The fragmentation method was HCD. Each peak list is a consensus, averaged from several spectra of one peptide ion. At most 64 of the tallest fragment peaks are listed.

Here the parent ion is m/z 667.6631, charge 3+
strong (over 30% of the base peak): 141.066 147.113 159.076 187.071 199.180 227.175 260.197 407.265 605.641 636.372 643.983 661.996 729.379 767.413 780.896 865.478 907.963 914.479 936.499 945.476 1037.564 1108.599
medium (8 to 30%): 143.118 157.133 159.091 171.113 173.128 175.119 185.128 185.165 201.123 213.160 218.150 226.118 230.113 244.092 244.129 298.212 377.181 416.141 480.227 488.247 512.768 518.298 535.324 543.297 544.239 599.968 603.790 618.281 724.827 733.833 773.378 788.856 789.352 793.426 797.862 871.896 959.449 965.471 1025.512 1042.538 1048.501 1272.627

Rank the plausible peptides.
ADGGDKGKTEQFMTQFLK
Assignment confidence: 99%
Not ruled out: none close

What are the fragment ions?
y1 = 147.113, a2 = 159.076, b2 = 187.071, int(TQ) = 230.113, b3 = 244.092, int(DK) = 244.129, y2 = 260.197, int(TQF) = 377.181, y3 = 407.265, b5 = 416.141, b10(2+) = 480.227, y8-H2O(2+) = 512.768, y4-NH3 = 518.298, y4 = 535.324, b6 = 544.239, y16(3+) = 605.641, y5 = 636.372, y17(3+) = 643.983, b14-H2O(2+) = 724.827, b14(2+) = 733.833, y6 = 767.413, b15-H2O(2+) = 788.856, b15-NH3(2+) = 789.352, y13(2+) = 793.426, b15(2+) = 797.862, y16(2+) = 907.963, y7 = 914.479, b10 = 959.449, y17(2+) = 965.471, y8-NH3 = 1025.512, y8 = 1042.538, y10 = 1272.627